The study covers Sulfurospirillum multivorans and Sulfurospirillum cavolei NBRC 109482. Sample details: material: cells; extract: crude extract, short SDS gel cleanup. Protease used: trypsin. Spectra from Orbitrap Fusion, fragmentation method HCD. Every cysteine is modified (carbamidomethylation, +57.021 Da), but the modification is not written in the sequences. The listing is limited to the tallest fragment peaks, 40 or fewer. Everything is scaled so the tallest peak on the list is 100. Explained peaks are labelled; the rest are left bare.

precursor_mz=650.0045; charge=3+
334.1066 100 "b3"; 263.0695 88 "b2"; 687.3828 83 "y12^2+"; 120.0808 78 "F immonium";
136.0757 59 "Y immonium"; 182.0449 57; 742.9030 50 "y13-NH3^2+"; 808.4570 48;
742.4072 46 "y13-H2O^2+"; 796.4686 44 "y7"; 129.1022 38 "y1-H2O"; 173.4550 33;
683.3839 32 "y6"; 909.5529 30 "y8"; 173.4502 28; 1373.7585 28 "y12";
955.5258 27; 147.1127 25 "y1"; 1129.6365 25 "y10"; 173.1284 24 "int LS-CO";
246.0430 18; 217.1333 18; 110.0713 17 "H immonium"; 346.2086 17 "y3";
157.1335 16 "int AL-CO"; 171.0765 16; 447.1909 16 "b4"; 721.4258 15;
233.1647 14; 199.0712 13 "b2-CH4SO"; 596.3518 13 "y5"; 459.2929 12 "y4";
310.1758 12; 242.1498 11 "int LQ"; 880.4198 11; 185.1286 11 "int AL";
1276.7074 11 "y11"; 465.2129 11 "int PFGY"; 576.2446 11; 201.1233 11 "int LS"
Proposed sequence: DM(+15.99)ALQPFGYILSHLAQK
Probability: 0.99
Calculated monoisotopic mass: 1946.9924 Da; Error: -0.4 ppm; Bond coverage: 13 of 16; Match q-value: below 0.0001; Protein: Threonine synthase (thrC, A0AA86DYG7); Species: Sulfurospirillum multivorans; Measured neutral mass: 1946.992 Da; Stretches of unproven order: D1-M2, G8-Y9, A15-Q16